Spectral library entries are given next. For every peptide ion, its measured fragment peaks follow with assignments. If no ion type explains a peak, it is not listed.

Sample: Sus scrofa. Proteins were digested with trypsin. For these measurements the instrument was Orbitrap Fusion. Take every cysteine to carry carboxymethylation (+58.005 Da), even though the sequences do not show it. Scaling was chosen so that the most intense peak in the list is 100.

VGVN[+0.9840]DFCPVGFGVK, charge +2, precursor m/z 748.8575
129.103  60 a2; 130.087  19 y1-NH3; 147.113  26 y1
157.097  28 b2; 272.126  15 internal GVN[+0.9840]; 303.204  18 y3
361.186  14 internal VGFG; 371.194  17 b4; 378.132  11 internal N[+0.9840]DF
387.154  22 internal GVN[+0.9840]D; 450.276  16 y4; 486.224  12 b5
507.294  56 y5; 703.416  100 y7; 864.434  90 y8
1011.499  54 y9; 1126.530  67 y10; 1241.553  92 y11
1397.657  21 y13; 1398.672  23 y13 isotope
Confidence: confident, 99%